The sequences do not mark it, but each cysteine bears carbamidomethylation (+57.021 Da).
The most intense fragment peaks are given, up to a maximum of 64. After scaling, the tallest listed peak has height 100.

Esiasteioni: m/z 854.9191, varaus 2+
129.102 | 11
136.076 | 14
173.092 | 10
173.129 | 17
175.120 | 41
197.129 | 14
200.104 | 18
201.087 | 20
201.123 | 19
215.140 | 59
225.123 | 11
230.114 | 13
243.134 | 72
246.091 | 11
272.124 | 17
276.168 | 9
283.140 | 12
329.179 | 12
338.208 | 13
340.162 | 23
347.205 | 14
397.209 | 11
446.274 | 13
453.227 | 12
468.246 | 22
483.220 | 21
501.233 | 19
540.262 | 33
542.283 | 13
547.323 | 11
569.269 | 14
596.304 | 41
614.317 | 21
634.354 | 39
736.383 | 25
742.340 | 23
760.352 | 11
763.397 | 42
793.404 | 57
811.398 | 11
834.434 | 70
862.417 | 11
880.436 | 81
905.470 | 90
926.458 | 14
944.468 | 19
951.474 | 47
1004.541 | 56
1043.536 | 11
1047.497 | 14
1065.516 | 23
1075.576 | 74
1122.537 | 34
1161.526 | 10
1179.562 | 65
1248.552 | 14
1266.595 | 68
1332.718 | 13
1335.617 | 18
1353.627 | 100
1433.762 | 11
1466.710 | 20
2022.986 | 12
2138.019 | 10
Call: ELLSSGGNASGPVSFMR, probability 99%
Modified residues: none
Formula: C72H117N21O25S
Calculated mass: 1707.8250 Da
Mass error: -0.8 ppm
Share of listed intensity explained: 49%
Protein: Vitamin B12-dependent ribonucleotide reductase (nrdJ, A0ABY3YX39)
Position in protein: 201-217
Species: Streptomyces rimosus
Measured neutral mass: 1707.824 Da
Assigned peaks:
129.102 | 11 (none)
136.076 | 14 (none)
173.092 | 10 (none)
173.129 | 17 (LS-CO internal)
175.120 | 41 (y1)
197.129 | 14 (PV internal)
200.104 | 18 (none)
201.087 | 20 (none)
201.123 | 19 (LS internal)
215.140 | 59 (a2)
225.123 | 11 (b2-H2O)
230.114 | 13 (none)
243.134 | 72 (b2)
246.091 | 11 (none)
272.124 | 17 (none)
276.168 | 9 (none)
283.140 | 12 (none)
329.179 | 12 (none)
338.208 | 13 (b3-H2O)
340.162 | 23 (none)
347.205 | 14 (none)
397.209 | 11 (none)
446.274 | 13 (none)
453.227 | 12 (y3)
468.246 | 22 (none)
483.220 | 21 (none)
501.233 | 19 (none)
540.262 | 33 (y4)
542.283 | 13 (none)
547.323 | 11 (none)
569.269 | 14 (none)
596.304 | 41 (none)
614.317 | 21 (none)
634.354 | 39 (none)
736.383 | 25 (y6)
742.340 | 23 (none)
760.352 | 11 (none)
763.397 | 42 (none)
793.404 | 57 (y7)
811.398 | 11 (b9-H2O)
834.434 | 70 (none)
862.417 | 11 (none)
880.436 | 81 (y8)
905.470 | 90 (none)
926.458 | 14 (none)
944.468 | 19 (none)
951.474 | 47 (y9)
1004.541 | 56 (none)
1043.536 | 11 (none)
1047.497 | 14 (y10-H2O)
1065.516 | 23 (y10)
1075.576 | 74 (none)
1122.537 | 34 (y11)
1161.526 | 10 (none)
1179.562 | 65 (y12)
1248.552 | 14 (none)
1266.595 | 68 (y13)
1332.718 | 13 (none)
1335.617 | 18 (y14-H2O)
1353.627 | 100 (y14)
1433.762 | 11 (none)
1466.710 | 20 (y15)
2022.986 | 12 (none)
2138.019 | 10 (none)

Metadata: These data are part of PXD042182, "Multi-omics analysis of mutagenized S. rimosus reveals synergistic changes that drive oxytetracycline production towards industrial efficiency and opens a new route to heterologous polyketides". This one is from Streptomyces rimosus subsp. rimosus. Sample conditions: material: cells. Enzyme used for proteolysis: trypsin. Mass spectrometer used: Q Exactive HF. Fragment m/z values are singly charged equivalents where a charge could be assigned, and as recorded otherwise.